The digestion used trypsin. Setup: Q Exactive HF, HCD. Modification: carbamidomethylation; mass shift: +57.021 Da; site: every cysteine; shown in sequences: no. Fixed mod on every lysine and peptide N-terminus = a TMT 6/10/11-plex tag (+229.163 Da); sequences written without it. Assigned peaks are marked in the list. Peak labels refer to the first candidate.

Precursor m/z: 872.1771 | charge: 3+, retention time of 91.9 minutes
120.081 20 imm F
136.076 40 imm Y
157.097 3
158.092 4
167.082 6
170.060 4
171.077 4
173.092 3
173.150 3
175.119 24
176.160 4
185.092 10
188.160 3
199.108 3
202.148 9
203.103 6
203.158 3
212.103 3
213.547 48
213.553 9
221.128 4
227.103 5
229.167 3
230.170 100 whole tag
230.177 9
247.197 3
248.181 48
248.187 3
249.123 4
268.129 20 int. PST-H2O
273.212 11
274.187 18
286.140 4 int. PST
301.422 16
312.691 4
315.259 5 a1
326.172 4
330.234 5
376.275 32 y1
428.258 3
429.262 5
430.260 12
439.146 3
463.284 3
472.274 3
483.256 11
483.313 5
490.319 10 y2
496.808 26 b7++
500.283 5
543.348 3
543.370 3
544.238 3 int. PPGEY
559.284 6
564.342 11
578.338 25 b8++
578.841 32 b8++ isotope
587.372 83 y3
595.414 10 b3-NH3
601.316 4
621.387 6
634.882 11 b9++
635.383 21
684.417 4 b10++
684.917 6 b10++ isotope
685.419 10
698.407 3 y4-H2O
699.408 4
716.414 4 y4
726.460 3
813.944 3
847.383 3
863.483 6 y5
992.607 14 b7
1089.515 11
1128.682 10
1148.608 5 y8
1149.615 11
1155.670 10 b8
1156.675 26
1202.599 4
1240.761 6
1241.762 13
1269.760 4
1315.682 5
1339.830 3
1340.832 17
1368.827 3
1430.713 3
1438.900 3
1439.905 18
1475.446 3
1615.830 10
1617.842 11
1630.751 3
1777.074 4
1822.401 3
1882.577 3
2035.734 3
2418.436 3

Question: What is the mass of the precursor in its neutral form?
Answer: 2613.509 Da [(m/z − 1.00728) × 3].

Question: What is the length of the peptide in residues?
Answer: 19 amino acid residues.

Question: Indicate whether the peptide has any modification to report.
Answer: No, none to report.

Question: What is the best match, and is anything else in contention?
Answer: IRLPPGEYIVVPSTFEPNK
ID confidence: 0.99

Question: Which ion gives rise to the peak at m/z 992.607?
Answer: The identity of the m/z 992.607 peak is b7: the first 7 residues (IRLPPGE), charge 1+.

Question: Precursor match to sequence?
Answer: The calculated m/z comes out at 872.1718, for an error of +6.1 ppm.